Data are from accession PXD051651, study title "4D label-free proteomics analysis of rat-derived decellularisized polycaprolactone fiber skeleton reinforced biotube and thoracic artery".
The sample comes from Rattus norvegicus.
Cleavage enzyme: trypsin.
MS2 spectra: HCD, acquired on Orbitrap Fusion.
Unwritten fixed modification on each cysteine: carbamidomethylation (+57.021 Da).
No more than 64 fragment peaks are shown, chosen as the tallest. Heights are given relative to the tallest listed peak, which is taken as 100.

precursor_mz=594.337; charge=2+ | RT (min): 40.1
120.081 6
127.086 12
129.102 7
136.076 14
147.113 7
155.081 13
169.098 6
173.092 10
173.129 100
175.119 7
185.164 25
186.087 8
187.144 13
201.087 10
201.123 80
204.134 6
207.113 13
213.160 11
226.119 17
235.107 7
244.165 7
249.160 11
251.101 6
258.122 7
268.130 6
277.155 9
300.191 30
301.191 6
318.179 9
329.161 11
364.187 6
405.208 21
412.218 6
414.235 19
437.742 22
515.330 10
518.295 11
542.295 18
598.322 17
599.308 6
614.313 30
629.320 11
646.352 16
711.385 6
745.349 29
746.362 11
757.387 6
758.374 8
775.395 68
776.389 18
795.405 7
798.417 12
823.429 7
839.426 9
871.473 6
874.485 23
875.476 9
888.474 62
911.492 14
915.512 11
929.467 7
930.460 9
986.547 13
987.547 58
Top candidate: SIVIEQLSNGK, 0.99
Theoretical neutral mass: 1186.6558 Da
Matched intensity: 52%
Cleavages seen: 9 of 10
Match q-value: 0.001
Order taken from the database: S1-I2
Peak labels:
a2: 173.13
b2: 201.12
y7: 775.40
y8: 888.47
y9: 987.55
b3: 300.19
int IV-CO: 185.16
y4: 405.21
y10-NH3++: 542.30
y6: 646.35
y5: 518.30
int IV: 213.16
y6-NH3: 629.32
y3: 318.18
y7-NH3: 758.37
y1-H2O: 129.10
y1: 147.11
y7-H2O: 757.39
y2: 204.13